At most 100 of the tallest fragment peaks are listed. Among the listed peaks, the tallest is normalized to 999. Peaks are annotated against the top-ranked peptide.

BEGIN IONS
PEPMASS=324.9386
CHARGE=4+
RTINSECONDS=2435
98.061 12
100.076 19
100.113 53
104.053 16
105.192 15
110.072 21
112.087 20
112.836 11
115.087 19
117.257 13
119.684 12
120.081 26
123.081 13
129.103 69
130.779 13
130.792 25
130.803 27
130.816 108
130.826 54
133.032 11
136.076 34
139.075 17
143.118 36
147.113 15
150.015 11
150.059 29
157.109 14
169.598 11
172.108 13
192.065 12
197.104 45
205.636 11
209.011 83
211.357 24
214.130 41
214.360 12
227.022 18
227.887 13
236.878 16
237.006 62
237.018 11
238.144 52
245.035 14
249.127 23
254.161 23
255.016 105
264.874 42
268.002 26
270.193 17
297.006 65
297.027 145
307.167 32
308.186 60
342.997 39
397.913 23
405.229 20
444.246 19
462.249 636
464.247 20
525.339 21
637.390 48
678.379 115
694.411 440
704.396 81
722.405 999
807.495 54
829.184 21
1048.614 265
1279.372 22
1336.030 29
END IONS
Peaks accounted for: M immonium at 104.053; R-NH3 immonium at 112.087; y1 at 150.059; b3++ at 205.636; int(GR) at 214.130; y2 at 249.127; b2 at 254.161; y3 at 405.229; y9++ at 444.246; y4 at 462.249; a7 at 694.411; b7-H2O at 704.396; b7 at 722.405; b10 at 1048.614
Peptide: RPRPGTGLGRVM [99%]
Modified residues: none
Explained intensity: 58%
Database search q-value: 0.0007
Species: Homo sapiens
Stretches of unproven order: R1-P2, P4-G7

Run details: Derived from Homo sapiens. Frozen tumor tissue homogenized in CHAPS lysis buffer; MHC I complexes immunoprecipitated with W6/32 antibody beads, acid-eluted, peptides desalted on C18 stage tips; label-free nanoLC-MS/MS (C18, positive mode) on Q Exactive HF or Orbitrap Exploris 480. The sample: material: lung tumor tissue; clinical group: non-small cell lung carcinoma; extract: MHC class I immunoprecipitation (W6/32), eluted peptides. Sample preparation did not include digestion with a protease.